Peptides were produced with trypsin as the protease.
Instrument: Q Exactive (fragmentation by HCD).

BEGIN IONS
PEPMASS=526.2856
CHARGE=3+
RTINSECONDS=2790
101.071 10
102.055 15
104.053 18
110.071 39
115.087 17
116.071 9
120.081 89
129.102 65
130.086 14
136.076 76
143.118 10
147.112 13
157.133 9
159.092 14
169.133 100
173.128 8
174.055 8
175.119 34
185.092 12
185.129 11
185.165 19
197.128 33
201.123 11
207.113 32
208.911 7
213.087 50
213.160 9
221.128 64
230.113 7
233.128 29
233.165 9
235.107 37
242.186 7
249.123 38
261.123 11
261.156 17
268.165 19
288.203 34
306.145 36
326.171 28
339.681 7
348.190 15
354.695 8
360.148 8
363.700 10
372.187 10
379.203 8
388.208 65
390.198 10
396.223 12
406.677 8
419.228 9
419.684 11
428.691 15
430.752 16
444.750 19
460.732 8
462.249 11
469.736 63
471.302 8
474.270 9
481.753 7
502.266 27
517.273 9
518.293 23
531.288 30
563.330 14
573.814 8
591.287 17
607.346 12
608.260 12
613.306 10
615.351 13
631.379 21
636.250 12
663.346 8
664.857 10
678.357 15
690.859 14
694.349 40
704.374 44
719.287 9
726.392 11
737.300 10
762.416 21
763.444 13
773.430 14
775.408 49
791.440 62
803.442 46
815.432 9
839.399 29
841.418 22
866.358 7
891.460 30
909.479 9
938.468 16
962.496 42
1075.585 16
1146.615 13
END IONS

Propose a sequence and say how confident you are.
PVAYALAEMLKENK, 99%

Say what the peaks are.
a2 169.133 | immonium Y 136.076 | y1-18 129.102 | y8 962.496 | int. AYA 306.145 | b2 197.128 | y7 891.460 | b5 502.266 | y4 518.293 | y6 762.416 | y5 631.379 | b3 268.165 | immonium M 104.053 | y2 261.156 | y9 1075.585 | immonium E 102.055 | int. YAL 348.190 | y1-17 130.086 | y12(2+) 690.859 | b6 615.351 | y1 147.112 | y10 1146.615 | y3 390.198 | y3-18 372.187 | b8 815.432 | int. AYAL 419.228 | a5 474.270 | y10(2+) 573.814 | y8(2+) 481.753

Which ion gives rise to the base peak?
m/z 169.133 corresponds to a2, i.e. the first 2 residues (PV), charge 1+, minus CO.

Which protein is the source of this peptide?
Tropomodulin-1 (TMOD1, P28289), residues 239 to 252.

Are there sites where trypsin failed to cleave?
1 found, after K11.